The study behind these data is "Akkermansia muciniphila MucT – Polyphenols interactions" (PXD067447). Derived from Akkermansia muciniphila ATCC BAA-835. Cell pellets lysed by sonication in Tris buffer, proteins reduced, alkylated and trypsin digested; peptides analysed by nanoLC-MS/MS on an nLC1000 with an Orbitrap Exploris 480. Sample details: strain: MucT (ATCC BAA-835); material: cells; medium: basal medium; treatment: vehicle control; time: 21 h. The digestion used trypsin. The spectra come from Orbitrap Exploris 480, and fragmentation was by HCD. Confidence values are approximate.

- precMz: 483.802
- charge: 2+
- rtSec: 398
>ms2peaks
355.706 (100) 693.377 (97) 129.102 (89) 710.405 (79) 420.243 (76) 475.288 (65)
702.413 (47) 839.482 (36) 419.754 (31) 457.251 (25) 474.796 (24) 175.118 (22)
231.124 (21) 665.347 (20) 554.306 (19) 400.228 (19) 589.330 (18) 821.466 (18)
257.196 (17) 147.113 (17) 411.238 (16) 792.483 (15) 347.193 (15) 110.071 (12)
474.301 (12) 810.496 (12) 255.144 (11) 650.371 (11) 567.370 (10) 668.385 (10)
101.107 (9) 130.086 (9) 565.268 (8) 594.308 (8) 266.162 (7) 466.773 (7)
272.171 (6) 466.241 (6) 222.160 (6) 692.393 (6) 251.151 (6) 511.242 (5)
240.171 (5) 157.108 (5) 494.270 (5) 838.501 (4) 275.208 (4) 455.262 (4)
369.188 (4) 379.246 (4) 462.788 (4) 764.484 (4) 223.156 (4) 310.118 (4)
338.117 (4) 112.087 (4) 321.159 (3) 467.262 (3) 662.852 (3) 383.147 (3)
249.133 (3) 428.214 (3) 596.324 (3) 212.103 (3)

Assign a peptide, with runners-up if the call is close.
KKPGRPGAR (prob. 99%)

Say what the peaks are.
a1: 101.107
imm R-NH3: 112.087
y1-H2O: 157.108
y1: 175.118
b2-NH3: 240.171
b2: 257.196
y7-NH3^2+: 347.193
y7^2+: 355.706
y4: 400.228
y8-NH3^2+: 411.238
y8^2+: 419.754
precursor-H2O^2+: 474.796
precursor-NH3^2+: 475.288
b5: 567.370
y6-NH3: 596.324
y7-NH3: 693.377
y7: 710.405
a8: 764.484
b8: 792.483
y8-NH3: 821.466
y8: 838.501

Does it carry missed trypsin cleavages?
Missed cleavages: 1; C-terminal to K1.